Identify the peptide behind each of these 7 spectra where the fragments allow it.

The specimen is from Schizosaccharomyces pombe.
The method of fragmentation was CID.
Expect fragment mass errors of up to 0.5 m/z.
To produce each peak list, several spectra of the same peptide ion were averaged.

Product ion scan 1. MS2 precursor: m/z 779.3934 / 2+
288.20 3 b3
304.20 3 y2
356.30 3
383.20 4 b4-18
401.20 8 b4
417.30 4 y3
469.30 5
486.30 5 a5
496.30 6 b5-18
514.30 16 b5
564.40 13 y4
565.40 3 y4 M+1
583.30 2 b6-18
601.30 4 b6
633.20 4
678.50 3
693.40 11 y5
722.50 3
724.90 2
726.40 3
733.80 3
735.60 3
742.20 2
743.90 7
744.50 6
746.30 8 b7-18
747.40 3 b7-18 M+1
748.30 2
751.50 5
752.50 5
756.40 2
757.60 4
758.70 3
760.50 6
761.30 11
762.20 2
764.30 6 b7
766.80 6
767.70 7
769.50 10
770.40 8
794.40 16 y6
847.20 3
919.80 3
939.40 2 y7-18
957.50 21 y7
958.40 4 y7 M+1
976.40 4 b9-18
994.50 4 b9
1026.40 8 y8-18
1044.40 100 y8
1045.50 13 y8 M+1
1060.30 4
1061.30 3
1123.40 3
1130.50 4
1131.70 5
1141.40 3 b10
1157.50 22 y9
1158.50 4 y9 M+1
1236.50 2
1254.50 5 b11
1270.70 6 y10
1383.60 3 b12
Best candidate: TGELISYTEFIER
Confidence: confident
PTMs: none | Formula: C70H108N16O24 | Calculated monoisotopic mass: 1556.7722 Da | Intensity explained: 69%

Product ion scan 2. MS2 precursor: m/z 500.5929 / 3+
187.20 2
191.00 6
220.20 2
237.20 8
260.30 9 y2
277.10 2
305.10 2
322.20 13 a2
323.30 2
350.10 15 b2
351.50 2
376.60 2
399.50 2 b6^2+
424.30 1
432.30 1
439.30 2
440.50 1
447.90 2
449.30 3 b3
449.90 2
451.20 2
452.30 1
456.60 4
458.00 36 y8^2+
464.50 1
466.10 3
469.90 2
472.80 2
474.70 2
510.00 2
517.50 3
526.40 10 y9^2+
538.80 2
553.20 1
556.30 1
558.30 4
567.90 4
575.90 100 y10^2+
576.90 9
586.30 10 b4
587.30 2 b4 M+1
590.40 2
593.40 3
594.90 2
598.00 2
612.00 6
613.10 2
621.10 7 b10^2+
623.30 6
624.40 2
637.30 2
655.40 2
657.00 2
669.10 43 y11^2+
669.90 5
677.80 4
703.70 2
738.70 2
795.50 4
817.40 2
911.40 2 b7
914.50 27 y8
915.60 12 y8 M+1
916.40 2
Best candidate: YWVHPNNVTELK
Confidence: confident
PTMs: none | Formula: C70H102N18O19 | Calculated monoisotopic mass: 1498.7569 Da | Intensity explained: 69%

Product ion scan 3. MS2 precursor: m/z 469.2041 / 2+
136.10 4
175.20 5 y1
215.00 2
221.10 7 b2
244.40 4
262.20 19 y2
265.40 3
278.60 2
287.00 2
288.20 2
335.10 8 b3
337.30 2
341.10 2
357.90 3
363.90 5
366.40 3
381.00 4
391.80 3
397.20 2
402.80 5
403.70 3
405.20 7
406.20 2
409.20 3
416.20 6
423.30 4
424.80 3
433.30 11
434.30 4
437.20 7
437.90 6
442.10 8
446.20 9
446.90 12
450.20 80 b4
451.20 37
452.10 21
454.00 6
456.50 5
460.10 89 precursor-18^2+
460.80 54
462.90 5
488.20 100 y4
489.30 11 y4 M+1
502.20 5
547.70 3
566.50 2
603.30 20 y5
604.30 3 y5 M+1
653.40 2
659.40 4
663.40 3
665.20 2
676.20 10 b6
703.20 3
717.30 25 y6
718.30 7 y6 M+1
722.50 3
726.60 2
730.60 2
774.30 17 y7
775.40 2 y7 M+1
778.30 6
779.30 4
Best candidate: YGNDPESR
Confidence: confident
PTMs: none | Formula: C38H56N12O16 | Calculated monoisotopic mass: 936.3937 Da | Intensity explained: 57%

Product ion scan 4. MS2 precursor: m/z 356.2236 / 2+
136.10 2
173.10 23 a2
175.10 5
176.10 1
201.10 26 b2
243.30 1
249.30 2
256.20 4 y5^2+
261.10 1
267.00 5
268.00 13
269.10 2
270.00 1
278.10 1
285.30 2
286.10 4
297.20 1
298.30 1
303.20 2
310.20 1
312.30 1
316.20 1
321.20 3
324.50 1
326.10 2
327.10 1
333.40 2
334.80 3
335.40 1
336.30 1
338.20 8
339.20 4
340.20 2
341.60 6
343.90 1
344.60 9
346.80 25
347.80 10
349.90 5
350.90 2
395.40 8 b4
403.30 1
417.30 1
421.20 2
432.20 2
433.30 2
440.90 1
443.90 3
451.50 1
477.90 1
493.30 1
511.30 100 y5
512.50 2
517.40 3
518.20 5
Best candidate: TVPPGIK
Confidence: possible

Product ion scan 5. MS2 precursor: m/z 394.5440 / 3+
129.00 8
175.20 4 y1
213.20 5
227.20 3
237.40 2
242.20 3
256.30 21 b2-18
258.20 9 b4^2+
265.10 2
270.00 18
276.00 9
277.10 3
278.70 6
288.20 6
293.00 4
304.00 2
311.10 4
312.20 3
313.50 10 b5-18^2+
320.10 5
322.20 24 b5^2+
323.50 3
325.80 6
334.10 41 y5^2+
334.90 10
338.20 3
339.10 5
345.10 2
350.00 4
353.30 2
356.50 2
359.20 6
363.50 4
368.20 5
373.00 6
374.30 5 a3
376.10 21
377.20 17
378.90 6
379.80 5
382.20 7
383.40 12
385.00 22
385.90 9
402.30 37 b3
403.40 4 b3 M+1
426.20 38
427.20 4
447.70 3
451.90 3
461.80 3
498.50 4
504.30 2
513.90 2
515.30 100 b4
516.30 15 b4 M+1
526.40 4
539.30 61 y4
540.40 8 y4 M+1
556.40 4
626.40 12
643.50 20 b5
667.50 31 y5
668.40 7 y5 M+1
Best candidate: WSQLQNHIR
Confidence: confident
PTMs: none | Formula: C52H80N18O14 | Calculated monoisotopic mass: 1180.6101 Da | Intensity explained: 55%

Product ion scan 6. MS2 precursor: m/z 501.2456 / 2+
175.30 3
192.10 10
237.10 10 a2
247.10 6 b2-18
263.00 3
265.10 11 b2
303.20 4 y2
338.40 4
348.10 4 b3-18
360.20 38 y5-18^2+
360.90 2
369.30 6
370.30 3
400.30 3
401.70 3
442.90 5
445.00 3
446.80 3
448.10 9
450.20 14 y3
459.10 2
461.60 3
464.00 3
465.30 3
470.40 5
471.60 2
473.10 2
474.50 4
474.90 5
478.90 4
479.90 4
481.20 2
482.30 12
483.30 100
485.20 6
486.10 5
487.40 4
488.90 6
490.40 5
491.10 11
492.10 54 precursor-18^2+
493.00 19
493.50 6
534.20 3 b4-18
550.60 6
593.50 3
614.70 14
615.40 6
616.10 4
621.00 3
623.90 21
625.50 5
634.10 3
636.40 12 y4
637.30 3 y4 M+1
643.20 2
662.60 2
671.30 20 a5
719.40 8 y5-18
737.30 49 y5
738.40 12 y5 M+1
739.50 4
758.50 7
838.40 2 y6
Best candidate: YTTWFQR
Confidence: confident
PTMs: none | Formula: C48H64N12O12 | Calculated monoisotopic mass: 1000.4767 Da | Intensity explained: 42%

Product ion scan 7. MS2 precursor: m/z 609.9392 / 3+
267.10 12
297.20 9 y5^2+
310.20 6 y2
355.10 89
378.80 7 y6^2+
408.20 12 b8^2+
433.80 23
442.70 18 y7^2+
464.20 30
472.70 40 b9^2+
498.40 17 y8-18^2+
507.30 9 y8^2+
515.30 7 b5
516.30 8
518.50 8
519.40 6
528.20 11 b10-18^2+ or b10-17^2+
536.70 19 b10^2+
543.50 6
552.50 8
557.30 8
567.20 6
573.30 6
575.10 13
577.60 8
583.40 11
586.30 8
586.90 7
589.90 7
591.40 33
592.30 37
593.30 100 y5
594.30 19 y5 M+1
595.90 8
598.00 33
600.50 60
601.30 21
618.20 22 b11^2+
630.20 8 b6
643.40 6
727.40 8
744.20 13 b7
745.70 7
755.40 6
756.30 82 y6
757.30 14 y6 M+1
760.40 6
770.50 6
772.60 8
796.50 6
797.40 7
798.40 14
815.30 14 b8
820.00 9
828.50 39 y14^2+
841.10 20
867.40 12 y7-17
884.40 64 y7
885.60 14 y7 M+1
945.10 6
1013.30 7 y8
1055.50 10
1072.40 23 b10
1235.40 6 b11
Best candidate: TAIDNDNAEQYPDAYK
Confidence: confident
PTMs: none | Formula: C78H114N20O31 | Calculated monoisotopic mass: 1826.7959 Da | Intensity explained: 51%